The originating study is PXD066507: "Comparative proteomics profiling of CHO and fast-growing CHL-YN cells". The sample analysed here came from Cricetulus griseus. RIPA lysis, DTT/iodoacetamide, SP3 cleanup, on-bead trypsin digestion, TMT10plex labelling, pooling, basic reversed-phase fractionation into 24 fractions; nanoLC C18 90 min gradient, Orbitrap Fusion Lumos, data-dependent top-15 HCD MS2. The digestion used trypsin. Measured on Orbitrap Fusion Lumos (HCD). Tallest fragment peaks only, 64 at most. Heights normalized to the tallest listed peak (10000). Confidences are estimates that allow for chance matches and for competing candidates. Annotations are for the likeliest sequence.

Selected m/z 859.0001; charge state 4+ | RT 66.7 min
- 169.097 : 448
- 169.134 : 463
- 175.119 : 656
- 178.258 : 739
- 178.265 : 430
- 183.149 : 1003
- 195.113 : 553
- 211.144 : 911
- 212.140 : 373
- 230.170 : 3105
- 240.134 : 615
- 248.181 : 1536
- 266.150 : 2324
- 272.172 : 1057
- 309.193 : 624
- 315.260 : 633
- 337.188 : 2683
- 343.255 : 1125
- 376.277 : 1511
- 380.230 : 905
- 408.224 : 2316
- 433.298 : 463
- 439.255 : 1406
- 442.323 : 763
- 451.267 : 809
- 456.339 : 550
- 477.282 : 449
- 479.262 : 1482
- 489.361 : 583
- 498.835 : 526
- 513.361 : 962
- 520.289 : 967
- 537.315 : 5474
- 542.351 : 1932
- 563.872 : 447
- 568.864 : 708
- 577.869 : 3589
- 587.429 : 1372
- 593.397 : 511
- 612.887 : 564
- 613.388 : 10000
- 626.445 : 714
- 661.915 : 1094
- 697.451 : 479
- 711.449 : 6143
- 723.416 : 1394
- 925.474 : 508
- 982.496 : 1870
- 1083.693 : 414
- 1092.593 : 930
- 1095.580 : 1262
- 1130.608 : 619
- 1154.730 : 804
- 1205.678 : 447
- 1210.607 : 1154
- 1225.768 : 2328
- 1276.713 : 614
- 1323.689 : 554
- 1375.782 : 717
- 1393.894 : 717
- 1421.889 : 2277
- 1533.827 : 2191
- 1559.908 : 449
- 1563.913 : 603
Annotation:
- y1 +R, 175.119
- y2 +P, 272.172
- y5 +PPA, 537.315
- y7 +SV, 723.416
- y9 +SD, 925.474
- y10 +G, 982.496
- y11 +L, 1095.580
- y12 +D, 1210.607
- y13 +L, 1323.689
- y15 +PL, 1533.827
- b1 +[TMT6plex]-K[TMT6plex], 587.429
- b6^2, 498.835
- b7 +S, 1083.693
- b7^2, 542.351
- b8 +A, 1154.730
- b8^2, 577.869
- b9 +A, 1225.768
- b9^2, 613.388
- b10^2 +P, 661.915
- b11 +V, 1421.889
- b11^2, 711.449
- y5-NH3, 520.289
- b8-H2O^2, 568.864
- a11, 1393.894
- int PA, 169.097
- int PL-CO, 183.149
- int PP, 195.113
- int PL, 211.144
- int PAA, 240.134
- int PPA, 266.150
- int PPAA, 337.188
- int PPAAA, 408.224
- int PLLD, 439.255
- int PPAAAA, 479.262
- cleaved tag, 230.170
Best match: [TMT6plex]-K[TMT6plex]PAAGLSAAPVPPAAAAPLLDLGSDSVPPAPR 99%
Modified residues: a TMT 6/10/11-plex tag on the N-terminus and a TMT 6/10/11-plex tag on K1
Monoisotopic mass: 3431.9546 Da
Mass error: +4.9 ppm
Taxon: Cricetulus griseus
Neutral mass: 3431.971 Da